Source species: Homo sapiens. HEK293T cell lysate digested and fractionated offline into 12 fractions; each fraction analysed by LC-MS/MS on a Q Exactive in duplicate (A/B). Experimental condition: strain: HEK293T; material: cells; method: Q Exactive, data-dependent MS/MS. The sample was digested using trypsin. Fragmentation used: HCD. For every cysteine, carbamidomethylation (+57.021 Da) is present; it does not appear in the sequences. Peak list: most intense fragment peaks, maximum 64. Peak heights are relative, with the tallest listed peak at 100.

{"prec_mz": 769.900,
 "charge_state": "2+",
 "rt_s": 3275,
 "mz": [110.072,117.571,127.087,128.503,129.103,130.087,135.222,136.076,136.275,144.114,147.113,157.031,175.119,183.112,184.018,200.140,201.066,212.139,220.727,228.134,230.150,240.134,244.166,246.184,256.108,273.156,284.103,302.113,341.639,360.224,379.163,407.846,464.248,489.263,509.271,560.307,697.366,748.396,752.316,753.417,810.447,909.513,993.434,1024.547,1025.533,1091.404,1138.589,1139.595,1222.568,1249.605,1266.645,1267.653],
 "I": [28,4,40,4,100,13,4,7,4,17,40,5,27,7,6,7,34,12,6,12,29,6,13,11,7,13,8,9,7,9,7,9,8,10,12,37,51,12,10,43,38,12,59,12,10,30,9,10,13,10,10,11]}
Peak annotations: 129.103 is y1-H2O+, 697.366 is y6+, 147.113 is y1+, 810.447 is y7+, 560.307 is y5+, 110.072 is immonium H, 144.114 is a1+, 130.087 is y1-NH3+, 273.156 is b2+, 1024.547 is y9+, 909.513 is y8+, 1267.653 is y11+ iso1, 246.184 is y2+, 1139.595 is y10+ iso1, 489.263 is y4+, 1249.605 is y11-NH3+, 1266.645 is y11+, 360.224 is y3+, 1138.589 is y10+
Best candidate: [Carbamyl]-KTQNDVLHAENVK
Probability correct: 95%
Mods: carbamylation on the N-terminus; Molecular formula: C64H107N21O23; Explained intensity: 48%; Protein match: Radixin (RDX, P35241); Organism: Homo sapiens; Order not fixed by the main ion series: K1-T2